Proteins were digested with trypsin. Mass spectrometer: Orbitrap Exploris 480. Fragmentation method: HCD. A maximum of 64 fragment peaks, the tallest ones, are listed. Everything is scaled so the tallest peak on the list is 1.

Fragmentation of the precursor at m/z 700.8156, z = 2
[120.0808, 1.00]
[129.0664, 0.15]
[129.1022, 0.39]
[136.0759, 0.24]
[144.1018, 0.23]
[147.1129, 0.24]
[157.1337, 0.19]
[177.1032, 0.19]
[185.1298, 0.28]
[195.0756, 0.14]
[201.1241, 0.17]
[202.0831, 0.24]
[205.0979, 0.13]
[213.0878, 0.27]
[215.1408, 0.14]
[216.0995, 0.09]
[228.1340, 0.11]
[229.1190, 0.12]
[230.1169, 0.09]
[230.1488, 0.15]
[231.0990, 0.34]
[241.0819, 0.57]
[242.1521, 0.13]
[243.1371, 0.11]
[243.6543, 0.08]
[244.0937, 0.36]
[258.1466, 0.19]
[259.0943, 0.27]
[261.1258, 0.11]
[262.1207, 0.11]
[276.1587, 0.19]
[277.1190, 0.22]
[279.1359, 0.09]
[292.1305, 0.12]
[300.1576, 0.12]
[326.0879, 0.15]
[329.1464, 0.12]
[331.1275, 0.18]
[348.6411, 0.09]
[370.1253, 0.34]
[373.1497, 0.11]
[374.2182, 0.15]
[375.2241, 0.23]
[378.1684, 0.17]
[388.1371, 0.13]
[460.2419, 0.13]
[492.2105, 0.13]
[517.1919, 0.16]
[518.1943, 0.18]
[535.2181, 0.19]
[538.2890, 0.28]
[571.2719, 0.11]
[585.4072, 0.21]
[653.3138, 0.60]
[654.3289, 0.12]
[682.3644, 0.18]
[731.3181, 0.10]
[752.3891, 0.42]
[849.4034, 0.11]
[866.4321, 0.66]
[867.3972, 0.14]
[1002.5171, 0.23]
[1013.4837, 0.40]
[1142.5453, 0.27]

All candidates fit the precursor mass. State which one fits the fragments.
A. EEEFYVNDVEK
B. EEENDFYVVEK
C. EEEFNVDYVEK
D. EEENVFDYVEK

The answer is C.

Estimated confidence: near certain
Ion assignments: 120.08: F immonium; 866.43: y7; 653.31: y5; 241.08: b2-H2O; 752.39: y6; 1013.48: y8; 129.10: y1-H2O; 231.10: a2; 370.13: b3-H2O; 538.29: y4; 1142.55: y9; 259.09: b2; 136.08: Y immonium; 147.11: y1; 375.22: y3; 277.12: internal-EF; 258.15: y2-H2O; 276.16: y2; 201.12: internal-VE-CO; 378.17: internal-VDY; 517.19: b4-H2O; 492.21: internal-NVDY; 388.14: b3; 329.15: internal-NVD; 229.12: internal-VE; 262.12: internal-FN; 849.40: y7-NH3